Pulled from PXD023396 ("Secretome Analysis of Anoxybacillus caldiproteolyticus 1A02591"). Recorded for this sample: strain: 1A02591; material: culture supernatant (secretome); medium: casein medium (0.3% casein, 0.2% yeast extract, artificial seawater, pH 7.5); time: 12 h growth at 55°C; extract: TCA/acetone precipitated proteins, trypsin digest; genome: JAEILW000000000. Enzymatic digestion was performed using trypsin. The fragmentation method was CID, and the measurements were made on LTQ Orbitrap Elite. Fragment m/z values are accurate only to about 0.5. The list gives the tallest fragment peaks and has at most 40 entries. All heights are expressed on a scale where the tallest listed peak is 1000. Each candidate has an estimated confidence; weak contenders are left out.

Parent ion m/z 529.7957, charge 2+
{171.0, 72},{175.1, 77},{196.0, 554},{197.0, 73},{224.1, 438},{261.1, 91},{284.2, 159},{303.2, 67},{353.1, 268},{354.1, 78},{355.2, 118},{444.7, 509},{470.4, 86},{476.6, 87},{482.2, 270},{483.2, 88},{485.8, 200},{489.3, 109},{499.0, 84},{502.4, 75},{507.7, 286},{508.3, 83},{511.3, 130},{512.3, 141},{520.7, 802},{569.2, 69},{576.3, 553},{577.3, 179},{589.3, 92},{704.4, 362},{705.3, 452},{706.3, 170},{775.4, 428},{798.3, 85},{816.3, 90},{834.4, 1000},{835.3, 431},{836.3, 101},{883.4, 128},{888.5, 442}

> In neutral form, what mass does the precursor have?
The neutral mass is 1057.577 Da, from (m/z − 1.00728) × 2.

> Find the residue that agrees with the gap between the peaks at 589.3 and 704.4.
Here the gap is 115.1, a match for aspartate (D) with its residue mass of 115.0.

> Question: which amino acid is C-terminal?
Lysine (K)

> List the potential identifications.
AVIADSGAIGGK, confident

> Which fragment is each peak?
| m/z | ion |
|---|---|
| 171.0 | b2 |
| 261.1 | y3 |
| 284.2 | b3 |
| 355.2 | b4 |
| 444.7 | y10++ |
| 470.4 | b5 |
| 502.4 | y6 |
| 520.7 | precursor-H2O++ |
| 589.3 | y7 |
| 704.4 | y8 |
| 775.4 | y9 |
| 798.3 | b9 |
| 888.5 | y10 |